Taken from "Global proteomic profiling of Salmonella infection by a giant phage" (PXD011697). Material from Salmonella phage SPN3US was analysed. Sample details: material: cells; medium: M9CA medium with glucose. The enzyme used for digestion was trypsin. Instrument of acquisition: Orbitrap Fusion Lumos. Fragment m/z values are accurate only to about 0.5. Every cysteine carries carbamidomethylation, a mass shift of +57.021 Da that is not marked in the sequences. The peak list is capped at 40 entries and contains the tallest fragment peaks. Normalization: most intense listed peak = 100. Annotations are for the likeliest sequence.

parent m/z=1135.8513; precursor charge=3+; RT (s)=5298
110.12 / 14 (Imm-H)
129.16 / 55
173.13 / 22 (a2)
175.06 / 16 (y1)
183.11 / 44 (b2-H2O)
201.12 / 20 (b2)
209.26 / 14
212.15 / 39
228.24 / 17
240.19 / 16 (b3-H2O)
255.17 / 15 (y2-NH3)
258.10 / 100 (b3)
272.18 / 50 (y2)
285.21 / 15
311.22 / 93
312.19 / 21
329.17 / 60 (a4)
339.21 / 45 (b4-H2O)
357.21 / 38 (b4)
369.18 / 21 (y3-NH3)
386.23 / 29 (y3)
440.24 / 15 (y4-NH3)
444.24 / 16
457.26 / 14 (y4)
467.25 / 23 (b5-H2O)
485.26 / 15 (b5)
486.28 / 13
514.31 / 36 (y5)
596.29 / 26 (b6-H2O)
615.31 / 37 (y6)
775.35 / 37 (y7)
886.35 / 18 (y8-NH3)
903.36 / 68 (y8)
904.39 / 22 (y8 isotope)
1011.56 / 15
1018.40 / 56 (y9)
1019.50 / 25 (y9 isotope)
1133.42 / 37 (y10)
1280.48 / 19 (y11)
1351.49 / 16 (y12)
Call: EAGVQEADFLAHVDKLSEDAFDDQCTGANPR
Confidence: 0.99
Modified residues: only the fixed ones
Chemical formula: C143H217N41O54S
Calculated monoisotopic mass: 3404.5215 Da
Share of listed intensity explained: 76%
Stretches of unproven order: E1-A2, E6-D19